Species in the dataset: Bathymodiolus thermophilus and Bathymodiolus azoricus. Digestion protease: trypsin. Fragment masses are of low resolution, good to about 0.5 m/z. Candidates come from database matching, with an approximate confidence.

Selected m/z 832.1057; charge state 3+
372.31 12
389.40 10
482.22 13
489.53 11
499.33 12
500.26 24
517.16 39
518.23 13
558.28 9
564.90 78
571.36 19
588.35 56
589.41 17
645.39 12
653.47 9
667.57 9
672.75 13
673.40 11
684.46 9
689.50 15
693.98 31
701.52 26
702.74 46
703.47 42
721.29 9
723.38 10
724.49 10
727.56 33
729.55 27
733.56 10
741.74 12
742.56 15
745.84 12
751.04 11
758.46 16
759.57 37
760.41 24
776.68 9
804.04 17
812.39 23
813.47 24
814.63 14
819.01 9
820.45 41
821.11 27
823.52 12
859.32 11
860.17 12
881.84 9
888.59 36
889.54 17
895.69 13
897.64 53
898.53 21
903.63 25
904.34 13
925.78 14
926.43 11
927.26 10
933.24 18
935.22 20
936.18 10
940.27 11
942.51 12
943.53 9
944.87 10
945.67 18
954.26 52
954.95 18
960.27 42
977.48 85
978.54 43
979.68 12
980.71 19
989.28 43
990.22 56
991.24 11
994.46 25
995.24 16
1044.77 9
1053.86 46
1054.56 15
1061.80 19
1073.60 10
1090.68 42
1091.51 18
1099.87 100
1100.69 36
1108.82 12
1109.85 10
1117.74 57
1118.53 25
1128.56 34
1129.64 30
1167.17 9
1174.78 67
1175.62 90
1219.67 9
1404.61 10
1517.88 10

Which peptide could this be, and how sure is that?
MELTTIAKPYANAIFEIAQQNK
Posterior probability: 0.99

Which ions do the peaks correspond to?
389.40: y3
489.53: y8^2+
499.33: y4-H2O
500.26: y4-NH3
517.16: y4
518.23: y4 M+1
558.28: b5-H2O
571.36: y5-NH3
588.35: y5
589.41: y5 M+1
667.57: b12^2+
689.50: b6
693.98: b13-H2O^2+
701.52: y6
702.74: b13^2+
759.57: b14^2+
804.04: y14^2+
813.47: y7-NH3
814.63: y7-NH3 M+1
888.59: b8
889.54: b8 M+1
897.64: b16^2+
903.63: y16^2+
954.26: b17^2+
960.27: y17^2+
977.48: y8
978.54: y8 M+1
1053.86: b19^2+
1073.60: y9-NH3
1090.68: y9
1091.51: y9 M+1
1108.82: b20-H2O^2+ or y20-H2O^2+
1117.74: y20^2+ or b20^2+
1174.78: b21^2+
1219.67: b11
1404.61: b13
1517.88: b14